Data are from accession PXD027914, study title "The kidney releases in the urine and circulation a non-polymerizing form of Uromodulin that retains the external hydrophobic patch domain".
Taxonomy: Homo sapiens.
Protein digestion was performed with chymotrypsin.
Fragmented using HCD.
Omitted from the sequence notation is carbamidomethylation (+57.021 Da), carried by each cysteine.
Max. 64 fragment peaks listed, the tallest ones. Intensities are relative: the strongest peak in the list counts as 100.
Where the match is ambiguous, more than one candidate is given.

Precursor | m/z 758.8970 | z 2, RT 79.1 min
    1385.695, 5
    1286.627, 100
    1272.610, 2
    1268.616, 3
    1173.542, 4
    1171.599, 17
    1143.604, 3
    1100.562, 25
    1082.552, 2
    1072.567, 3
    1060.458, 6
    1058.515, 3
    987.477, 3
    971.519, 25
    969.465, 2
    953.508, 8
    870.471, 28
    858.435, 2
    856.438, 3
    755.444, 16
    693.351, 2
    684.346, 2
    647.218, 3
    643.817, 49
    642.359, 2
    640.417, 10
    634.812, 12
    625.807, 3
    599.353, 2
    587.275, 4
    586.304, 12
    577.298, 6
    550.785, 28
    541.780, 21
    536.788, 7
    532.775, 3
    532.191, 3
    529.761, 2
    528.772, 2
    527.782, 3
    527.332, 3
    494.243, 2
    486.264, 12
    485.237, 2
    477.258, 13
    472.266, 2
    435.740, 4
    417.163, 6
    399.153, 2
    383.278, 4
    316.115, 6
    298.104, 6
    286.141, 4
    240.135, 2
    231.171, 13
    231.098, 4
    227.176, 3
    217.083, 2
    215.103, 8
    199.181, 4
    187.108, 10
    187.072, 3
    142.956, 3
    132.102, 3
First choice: ILRGSLDDTEADVL (near certain, 99%)
Precursor mass error: +0.9 ppm; Share of listed intensity explained: 88%; Bond coverage: 11 of 13; Protein: Glutathione hydrolase 6 (GGT6, Q6P531); Protein positions: 403-416; Observed mass: 1515.779 Da; Residues whose order the peaks leave open: G4-S5
Peak annotations: y1 132.10; AD internal 187.07; DV-CO internal 187.11; a2 199.18; DV internal 215.10; DT internal 217.08; b2 227.18; TE internal 231.10; y2 231.17; ADV internal 286.14; EAD-H2O internal 298.10; EAD internal 316.12; b3 383.28; DTEA internal 417.16; b8^2+ 435.74; b9-H2O^2+ 477.26; b9^2+ 486.26; b5 527.33; b10-H2O^2+ 541.78; b10^2+ 550.79; b11-H2O^2+ 577.30; b11^2+ 586.30; b12-H2O^2+ 634.81; b6 640.42; b12^2+ 643.82; b13-H2O^2+ 684.35; b13^2+ 693.35; b7 755.44; b8 870.47; b9-H2O 953.51; b9 971.52; a10 1072.57; b10-H2O 1082.55; b10 1100.56; a11 1143.60; b11 1171.60; b12-H2O 1268.62; y12-H2O 1272.61; b12 1286.63; b13 1385.70